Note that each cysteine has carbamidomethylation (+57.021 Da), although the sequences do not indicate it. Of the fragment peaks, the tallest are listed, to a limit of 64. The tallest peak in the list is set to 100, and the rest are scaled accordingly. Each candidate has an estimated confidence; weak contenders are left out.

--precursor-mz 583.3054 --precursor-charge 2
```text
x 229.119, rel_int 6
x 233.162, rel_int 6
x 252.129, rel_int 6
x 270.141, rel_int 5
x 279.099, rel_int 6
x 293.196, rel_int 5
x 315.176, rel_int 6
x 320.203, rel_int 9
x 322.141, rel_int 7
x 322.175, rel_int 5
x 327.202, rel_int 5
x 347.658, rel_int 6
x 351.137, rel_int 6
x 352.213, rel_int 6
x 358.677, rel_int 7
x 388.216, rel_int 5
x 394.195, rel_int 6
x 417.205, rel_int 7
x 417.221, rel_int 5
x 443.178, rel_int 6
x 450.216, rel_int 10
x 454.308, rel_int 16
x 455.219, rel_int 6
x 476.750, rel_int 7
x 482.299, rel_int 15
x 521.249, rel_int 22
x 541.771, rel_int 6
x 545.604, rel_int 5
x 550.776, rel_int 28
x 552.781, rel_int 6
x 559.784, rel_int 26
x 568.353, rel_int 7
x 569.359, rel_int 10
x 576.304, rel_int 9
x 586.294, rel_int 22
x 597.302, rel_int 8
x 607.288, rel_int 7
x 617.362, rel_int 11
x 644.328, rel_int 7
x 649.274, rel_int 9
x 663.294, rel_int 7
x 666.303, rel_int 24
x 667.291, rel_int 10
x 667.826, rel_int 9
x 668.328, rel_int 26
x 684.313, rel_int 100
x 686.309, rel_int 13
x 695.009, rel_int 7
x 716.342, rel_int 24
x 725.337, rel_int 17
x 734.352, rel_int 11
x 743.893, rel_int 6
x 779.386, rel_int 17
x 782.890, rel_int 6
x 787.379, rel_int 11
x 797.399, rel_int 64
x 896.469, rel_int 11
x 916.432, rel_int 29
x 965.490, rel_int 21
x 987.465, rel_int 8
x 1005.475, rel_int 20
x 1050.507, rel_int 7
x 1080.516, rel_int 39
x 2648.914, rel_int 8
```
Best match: LSS(-h2o)VLYASMGR
P(correct): 0.85
PTMs: dehydration on S3 | Chemical formula: C51H84N14O15S | Theoretical neutral mass: 1164.5961 Da | Explained intensity: 36% | Backbone bonds with an ion: 6 of 10 | Neutral mass: 1164.596 Da | Order taken from the database: L1-S2, S8-R11
Peak labels: 270.141 -> b3, 322.141 -> internal-YAS, 450.216 -> y4, 482.299 -> b5, 521.249 -> y5, 666.303 -> y6-H2O, 667.291 -> y6-NH3, 684.313 -> y6, 779.386 -> y7-H2O, 797.399 -> y7, 896.469 -> y8, 965.490 -> y9

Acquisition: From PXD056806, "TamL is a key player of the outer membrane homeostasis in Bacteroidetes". The specimen is from Flavobacterium johnsoniae. Recorded for this sample: medium: CYE medium. Proteins were digested with trypsin. The instrument in this experiment was timsTOF Pro.